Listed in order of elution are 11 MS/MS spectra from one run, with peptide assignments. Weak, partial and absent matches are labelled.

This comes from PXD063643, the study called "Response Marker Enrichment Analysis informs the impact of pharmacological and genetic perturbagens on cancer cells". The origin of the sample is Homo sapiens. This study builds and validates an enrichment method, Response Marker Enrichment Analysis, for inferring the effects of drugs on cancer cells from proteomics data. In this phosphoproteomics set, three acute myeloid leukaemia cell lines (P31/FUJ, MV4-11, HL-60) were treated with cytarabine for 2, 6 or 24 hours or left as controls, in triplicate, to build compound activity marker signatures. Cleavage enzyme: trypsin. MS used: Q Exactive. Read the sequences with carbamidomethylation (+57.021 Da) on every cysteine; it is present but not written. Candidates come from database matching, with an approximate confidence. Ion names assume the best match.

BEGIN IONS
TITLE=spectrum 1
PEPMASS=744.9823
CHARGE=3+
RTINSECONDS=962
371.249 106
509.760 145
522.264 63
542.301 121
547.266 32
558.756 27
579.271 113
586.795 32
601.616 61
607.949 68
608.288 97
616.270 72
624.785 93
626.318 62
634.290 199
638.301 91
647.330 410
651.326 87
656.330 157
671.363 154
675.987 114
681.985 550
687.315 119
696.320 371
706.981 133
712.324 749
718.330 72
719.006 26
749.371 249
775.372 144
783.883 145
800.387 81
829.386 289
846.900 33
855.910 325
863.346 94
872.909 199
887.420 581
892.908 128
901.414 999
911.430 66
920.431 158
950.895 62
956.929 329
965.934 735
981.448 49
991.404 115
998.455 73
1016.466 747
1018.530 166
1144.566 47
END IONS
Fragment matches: 542.301 y5+, 800.387 y7+, 887.420 y8+, 1016.466 y9+, 1144.566 y10+, 547.266 b5+, 634.290 b6+, 998.455 y9-H2O+, 863.346 b8-H3PO4+, 991.404 b9-H3PO4+, 624.785 b11-H3PO4++, 712.324 precursor-H3PO4+++
Potential peptides:
* RGFEGSCS(+79.97)QKESEEGNPVR | moderate
* RGFEGS(+79.97)CSQKESEEGNPVR | very weak

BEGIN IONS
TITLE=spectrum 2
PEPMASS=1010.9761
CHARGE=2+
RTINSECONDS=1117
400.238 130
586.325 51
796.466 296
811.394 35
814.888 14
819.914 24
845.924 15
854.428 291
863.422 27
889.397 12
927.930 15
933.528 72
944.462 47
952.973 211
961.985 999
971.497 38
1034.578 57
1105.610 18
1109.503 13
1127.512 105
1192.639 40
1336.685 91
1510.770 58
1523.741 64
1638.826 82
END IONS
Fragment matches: 586.325 y6+, 796.466 y8+, 933.528 y9+, 1034.578 y10+, 1105.610 y11+, 1192.639 y12+, 1336.685 y14+, 1510.770 y16+, 1638.826 y17+, 819.914 y17++, 863.422 y18++, 811.394 y17-NH3++, 854.428 y18-H2O++, 889.397 b10-H3PO4+, 1127.512 b12-H3PO4+, 1523.741 b16-H3PO4+, 961.985 precursor-H3PO4++
Potential peptides:
* S(+79.97)KSQSSGSSATHPISVPGAR | strong
* SKS(+79.97)QSSGSSATHPISVPGAR | very weak

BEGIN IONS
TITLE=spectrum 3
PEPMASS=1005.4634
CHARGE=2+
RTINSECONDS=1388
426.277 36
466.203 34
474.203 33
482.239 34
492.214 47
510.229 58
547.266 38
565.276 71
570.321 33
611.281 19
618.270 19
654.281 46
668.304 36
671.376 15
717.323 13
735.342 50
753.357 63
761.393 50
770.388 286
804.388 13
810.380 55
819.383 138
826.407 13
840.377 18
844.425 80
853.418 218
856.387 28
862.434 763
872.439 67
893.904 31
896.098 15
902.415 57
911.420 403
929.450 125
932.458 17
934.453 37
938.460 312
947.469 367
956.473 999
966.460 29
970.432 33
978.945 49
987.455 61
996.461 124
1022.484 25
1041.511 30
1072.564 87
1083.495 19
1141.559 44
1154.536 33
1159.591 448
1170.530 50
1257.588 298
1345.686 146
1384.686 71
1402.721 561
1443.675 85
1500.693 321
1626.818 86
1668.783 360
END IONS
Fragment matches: 611.281 y5+, 668.304 y6+, 856.387 y8+, 970.432 y9+, 1083.495 y10+, 1170.530 y11+, 1257.588 y12+, 1443.675 y14+, 1500.693 y15+, 819.383 y16++, 911.420 y18++, 510.229 b5+, 654.281 b7+, 753.357 b8+, 840.377 b9+, 1154.536 b12+, 426.277 y4-H3PO4+, 570.321 y6-H3PO4+, 671.376 y7-H3PO4+, 872.439 y9-H3PO4+, 1072.564 y11-H3PO4+, 1159.591 y12-H3PO4+, 1345.686 y14-H3PO4+, 1402.721 y15-H3PO4+, 770.388 y16-H3PO4++, 810.380 y16-H2O++, 1626.818 y17-H3PO4+, 862.434 y18-H3PO4++, 902.415 y18-H2O++, 492.214 b5-H2O+, 735.342 b8-H2O+, 1022.484 b11-H2O+, 1668.783 b18-H3PO4+, 482.239 a5+, 956.473 precursor-H3PO4++, 996.461 precursor-H2O++, 466.203 internal-PSHGS, 565.276 internal-PSHGSV
Potential peptides:
* STPSHGSVSSLNSTGSLS(+79.97)PK | strong
* STPSHGSVSSLNSTGS(+79.97)LSPK | very weak

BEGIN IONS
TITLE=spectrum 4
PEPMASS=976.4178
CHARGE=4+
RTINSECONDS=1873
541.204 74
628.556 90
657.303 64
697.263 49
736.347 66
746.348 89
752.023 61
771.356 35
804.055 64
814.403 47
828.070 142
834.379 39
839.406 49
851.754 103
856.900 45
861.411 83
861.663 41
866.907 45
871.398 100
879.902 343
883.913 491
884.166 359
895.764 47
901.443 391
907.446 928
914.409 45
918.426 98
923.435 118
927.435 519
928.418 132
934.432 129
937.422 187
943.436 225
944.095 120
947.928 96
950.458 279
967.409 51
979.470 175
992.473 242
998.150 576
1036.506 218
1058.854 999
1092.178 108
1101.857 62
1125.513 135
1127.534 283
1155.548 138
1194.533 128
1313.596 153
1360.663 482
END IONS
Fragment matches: 814.403 y7+, 901.443 y8+, 1125.513 y10+, 1313.596 y12+, 657.303 y12++, 736.347 y14++, 879.902 y17++, 937.422 y18++, 1127.534 y22++, 752.023 y22+++, 804.055 y23+++, 1360.663 y27++, 907.446 y27+++, 998.150 y30+++, 771.356 y15-NH3++, 871.398 y17-NH3++, 928.418 y18-H2O++
Potential peptides:
* SS(+79.97)SCES(+79.97)LGSQPAAARPPSVDSLSSASTSHSENSVHTK | very weak
* SSS(+79.97)CES(+79.97)LGSQPAAARPPSVDSLSSASTSHSENSVHTK | very weak
* SS(+79.97)S(+79.97)CESLGSQPAAARPPSVDSLSSASTSHSENSVHTK | very weak
* S(+79.97)SSCES(+79.97)LGSQPAAARPPSVDSLSSASTSHSENSVHTK | very weak

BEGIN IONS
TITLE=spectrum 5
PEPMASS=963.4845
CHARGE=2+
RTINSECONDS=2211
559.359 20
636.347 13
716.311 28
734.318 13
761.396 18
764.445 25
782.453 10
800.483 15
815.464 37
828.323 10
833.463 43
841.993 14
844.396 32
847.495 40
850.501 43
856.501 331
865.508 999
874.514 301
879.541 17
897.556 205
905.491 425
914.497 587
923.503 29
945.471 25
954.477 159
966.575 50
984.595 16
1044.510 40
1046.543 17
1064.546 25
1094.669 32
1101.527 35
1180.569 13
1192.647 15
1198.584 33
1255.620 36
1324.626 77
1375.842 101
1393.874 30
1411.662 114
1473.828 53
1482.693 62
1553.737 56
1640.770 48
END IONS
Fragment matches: 559.359 y5+, 800.483 y7+, 897.556 y8+, 1064.546 y9+, 1192.647 y10+, 1473.828 y13+, 734.318 b6+, 1553.737 b13+, 879.541 y8-H2O+, 966.575 y9-H3PO4+, 1046.543 y9-H2O+, 1094.669 y10-H3PO4+, 1375.842 y13-H3PO4+, 636.347 b6-H3PO4+, 716.311 b6-H2O+, 764.445 b7-H3PO4+, 844.396 b7-H2O+, 914.497 precursor-H3PO4++, 954.477 precursor-H2O++
Potential peptides:
* ERS(+79.97)PALKS(+79.97)PLQSVVVR | strong

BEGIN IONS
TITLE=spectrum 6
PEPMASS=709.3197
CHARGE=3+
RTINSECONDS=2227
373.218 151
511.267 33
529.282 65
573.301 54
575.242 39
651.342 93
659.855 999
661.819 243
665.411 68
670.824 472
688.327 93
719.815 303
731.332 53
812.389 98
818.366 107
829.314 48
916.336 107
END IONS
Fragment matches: 373.218 y3+, 829.314 y7+, 916.336 y8+, 719.815 y13++, 688.327 b6+, 731.332 y7-H3PO4+, 818.366 y8-H3PO4+, 670.824 y13-H3PO4++
Potential peptides:
* EYIPGQPPLSQSSDSS(+79.97)PTR | weak
* EYIPGQPPLSQSSDS(+79.97)SPTR | very weak
* EYIPGQPPLSQSS(+79.97)DSSPTR | very weak

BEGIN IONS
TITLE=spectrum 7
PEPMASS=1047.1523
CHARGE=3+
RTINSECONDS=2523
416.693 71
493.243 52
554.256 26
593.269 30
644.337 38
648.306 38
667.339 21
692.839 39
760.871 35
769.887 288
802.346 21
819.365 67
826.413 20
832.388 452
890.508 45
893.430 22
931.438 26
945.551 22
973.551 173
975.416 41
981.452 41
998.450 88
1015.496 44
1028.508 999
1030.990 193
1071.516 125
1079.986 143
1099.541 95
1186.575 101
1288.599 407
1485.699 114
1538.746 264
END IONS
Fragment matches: 648.306 y7+, 832.388 y9+, 416.693 y9++, 1028.508 y11+, 1099.541 y12+, 1186.575 y13+, 692.839 y15++, 1538.746 y17+, 769.887 y17++, 826.413 y18++, 760.871 y17-H2O++
Potential peptides:
* GQASS(+79.97)PTPEPGVGAGDLPGPTSAPVPSGSQSGGR | very weak
* GQASSPT(+79.97)PEPGVGAGDLPGPTSAPVPSGSQSGGR | very weak
* GQAS(+79.97)SPTPEPGVGAGDLPGPTSAPVPSGSQSGGR | very weak

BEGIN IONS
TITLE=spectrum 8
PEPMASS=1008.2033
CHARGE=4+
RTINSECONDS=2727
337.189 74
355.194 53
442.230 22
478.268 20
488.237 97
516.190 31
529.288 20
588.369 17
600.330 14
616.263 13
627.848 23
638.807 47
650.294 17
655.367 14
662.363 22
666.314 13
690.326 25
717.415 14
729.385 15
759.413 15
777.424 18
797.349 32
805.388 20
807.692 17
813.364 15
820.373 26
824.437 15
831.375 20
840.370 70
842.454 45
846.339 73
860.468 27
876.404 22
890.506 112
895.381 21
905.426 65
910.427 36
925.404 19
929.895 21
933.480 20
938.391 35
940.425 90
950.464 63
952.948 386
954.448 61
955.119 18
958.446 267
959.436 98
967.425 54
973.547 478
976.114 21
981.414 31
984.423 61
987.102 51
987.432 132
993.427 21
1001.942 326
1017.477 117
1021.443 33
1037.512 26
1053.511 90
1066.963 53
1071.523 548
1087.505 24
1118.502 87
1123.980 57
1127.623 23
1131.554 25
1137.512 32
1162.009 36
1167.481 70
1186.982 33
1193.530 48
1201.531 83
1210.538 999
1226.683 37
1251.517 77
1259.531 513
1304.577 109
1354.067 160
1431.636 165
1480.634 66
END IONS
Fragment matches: 488.237 y4+, 1001.942 y17++, 1123.980 y19++, 1167.481 y20++, 1259.531 y22++, 1431.636 y26++, 987.102 y27+++, 958.446 b8+, 1071.523 b9+, 805.388 b15++, 1021.443 y8-NH3+, 690.326 y12-H3PO4++, 952.948 y17-H3PO4++, 993.427 y17-NH3++, 1017.477 y18-H3PO4++, 1118.502 y20-H3PO4++, 1162.009 y21-H3PO4++, 1210.538 y22-H3PO4++, 1304.577 y24-H3PO4++, 662.363 b6-H3PO4+, 759.413 b7-H3PO4+, 840.370 b7-NH3+, 860.468 b8-H3PO4+, 940.425 b8-H2O+, 973.547 b9-H3PO4+, 1053.511 b9-H2O+, 1127.623 b11-H3PO4+, 1226.683 b12-H3PO4+, 442.230 internal-PGVTS, 987.432 y27+++ isotope
Potential peptides:
* T(+79.97)PPRDLPTIPGVTSPSSDEPPMEASQSHLRNS(+79.97)PEDK | moderate
* T(+79.97)PPRDLPTIPGVTSPSSDEPPMEASQS(+79.97)HLRNSPEDK | very weak

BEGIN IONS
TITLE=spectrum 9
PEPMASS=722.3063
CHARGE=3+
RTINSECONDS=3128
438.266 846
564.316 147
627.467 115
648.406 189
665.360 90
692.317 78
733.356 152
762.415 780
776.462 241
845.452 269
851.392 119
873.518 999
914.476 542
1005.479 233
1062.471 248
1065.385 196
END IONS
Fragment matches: 564.316 y4+, 665.360 y5+, 762.415 y6+, 1062.471 b10+, 845.452 y7-H3PO4+, 1005.479 y8-H3PO4+
Potential peptides:
* TVDSQGPT(+79.97)PVCT(+79.97)PTFLER | weak
* TVDS(+79.97)QGPTPVCT(+79.97)PTFLER | very weak
* T(+79.97)VDSQGPTPVCT(+79.97)PTFLER | very weak

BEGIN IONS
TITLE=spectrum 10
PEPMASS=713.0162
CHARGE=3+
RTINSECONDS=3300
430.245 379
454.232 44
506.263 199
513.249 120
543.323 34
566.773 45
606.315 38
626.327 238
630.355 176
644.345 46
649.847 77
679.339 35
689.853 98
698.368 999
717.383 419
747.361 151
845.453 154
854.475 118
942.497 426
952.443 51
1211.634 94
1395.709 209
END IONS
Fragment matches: 430.245 y4+, 543.323 y5+, 630.355 y6+, 717.383 y7+, 845.453 y8+, 942.497 y9+, 747.361 y14++, 644.345 b7+, 506.263 y10-H3PO4++, 1211.634 y12-H3PO4+, 606.315 y12-H3PO4++, 649.847 y13-H3PO4++, 1395.709 y14-H3PO4+, 698.368 y14-H3PO4++, 513.249 b6-H2O+, 626.327 b7-H2O+
Potential peptides:
* GGTPAFLPSSLS(+79.97)PQSSLPASR | strong

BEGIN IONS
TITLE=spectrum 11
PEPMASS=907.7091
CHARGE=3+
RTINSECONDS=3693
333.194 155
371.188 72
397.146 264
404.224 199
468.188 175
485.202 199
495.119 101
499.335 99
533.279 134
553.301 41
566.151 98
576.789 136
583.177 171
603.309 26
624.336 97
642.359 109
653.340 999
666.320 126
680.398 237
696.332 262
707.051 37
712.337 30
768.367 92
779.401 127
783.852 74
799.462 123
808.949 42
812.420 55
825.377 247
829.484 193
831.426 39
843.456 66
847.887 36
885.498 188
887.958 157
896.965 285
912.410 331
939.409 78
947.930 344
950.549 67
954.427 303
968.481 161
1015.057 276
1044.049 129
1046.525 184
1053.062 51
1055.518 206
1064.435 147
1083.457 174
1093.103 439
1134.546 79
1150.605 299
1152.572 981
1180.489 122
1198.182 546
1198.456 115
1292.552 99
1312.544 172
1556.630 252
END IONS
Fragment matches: 333.194 y2+, 404.224 y3+, 533.279 y4+, 696.332 y5+, 825.377 y6+, 954.427 y7+, 1083.457 y8+, 1312.544 y10+, 1556.630 y12+, 642.359 b7+, 1180.489 y9-H2O+, 553.301 b6-H2O+, 624.336 b7-H2O+
Potential peptides:
* SLAALDALNT(+79.97)DDENDEEEYEAWK | weak
* S(+79.97)LAALDALNTDDENDEEEYEAWK | weak